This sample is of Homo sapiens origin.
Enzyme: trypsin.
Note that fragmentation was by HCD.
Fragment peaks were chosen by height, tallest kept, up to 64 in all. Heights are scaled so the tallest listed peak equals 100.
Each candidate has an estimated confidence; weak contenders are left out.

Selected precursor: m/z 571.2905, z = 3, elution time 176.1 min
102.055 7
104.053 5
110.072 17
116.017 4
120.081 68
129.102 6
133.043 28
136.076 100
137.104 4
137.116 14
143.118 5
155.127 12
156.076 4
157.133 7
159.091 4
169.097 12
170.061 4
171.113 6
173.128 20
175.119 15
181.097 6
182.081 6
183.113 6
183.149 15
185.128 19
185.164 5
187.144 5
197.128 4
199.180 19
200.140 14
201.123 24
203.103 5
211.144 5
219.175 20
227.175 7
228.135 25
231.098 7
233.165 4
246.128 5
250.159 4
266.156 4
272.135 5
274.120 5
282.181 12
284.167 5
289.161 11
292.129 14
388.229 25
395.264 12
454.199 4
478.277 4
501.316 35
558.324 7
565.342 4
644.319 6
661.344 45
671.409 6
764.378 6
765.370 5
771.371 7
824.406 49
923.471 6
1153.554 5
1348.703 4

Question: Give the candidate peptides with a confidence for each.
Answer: GGIMSLTEVYC[+57.0215]LVNR
Probability: 0.99

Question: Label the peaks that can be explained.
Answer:
mz,ion
136.076,immonium Y
824.406,y6
661.344,y5
501.316,y4
133.043,immonium C(cam)
388.229,y3
228.135,b3
201.123,int SL
173.128,int SL-CO
175.119,y1
200.140,a3
289.161,y2
231.098,int TE
102.055,immonium E
771.371,b8-H2O
923.471,y7
171.113,int GI
183.113,int SL-H2O
644.319,y5-NH3
272.135,y2-NH3
1153.554,y9
203.103,int TE-CO
246.128,int C[+57.0215]L-CO
143.118,int GI-CO
104.053,immonium M
274.120,int C[+57.0215]L

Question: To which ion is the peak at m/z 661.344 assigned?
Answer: The peak at m/z 661.344 is assigned to y5, which represents the last 5 residues (CLVNR), charge 1+.

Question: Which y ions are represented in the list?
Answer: y1, y2, y3, y4, y5, y6, y7 and y9.